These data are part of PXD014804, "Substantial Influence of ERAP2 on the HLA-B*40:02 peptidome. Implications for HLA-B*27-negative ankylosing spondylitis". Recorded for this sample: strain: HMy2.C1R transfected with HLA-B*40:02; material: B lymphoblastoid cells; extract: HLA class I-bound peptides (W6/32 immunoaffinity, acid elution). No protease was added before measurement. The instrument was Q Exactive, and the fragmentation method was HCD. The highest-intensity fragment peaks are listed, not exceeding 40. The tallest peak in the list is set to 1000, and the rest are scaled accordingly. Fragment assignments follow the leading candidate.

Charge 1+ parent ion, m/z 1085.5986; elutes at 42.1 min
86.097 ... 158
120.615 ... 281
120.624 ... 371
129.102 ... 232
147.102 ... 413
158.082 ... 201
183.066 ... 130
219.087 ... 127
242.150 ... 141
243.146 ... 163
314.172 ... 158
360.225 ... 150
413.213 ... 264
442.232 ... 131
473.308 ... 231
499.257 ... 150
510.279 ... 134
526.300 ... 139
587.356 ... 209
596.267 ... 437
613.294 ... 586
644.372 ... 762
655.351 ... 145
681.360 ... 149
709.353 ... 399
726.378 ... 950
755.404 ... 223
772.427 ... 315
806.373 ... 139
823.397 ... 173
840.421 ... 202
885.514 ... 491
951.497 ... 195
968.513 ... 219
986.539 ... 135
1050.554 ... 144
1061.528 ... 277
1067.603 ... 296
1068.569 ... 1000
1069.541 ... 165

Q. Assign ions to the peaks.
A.
immonium L/I: 86.10
internal-IQ: 242.15
internal-NK: 243.15
b3: 314.17
y3: 360.23
internal-IQGN: 413.21
b4: 442.23
y4: 473.31
b5: 499.26
y5: 587.36
b6-NH3: 596.27
b6: 613.29
y6: 644.37
b7-NH3: 709.35
b7: 726.38
y7-NH3: 755.40
y7: 772.43
b8-NH3: 823.40
b8: 840.42
y8: 885.51
b9-NH3: 951.50
b9: 968.51
precursor-NH3: 1068.57

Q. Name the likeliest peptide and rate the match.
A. AEIQGNINKV
Match probability: 99%

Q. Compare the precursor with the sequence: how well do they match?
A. Expected m/z 1085.5949; deviation +3.4 ppm.

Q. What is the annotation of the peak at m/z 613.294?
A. m/z 613.294: b6, the first 6 residues (AEIQGN), charge 1+.

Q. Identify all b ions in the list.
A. b3, b4, b5, b6, b7, b8 and b9.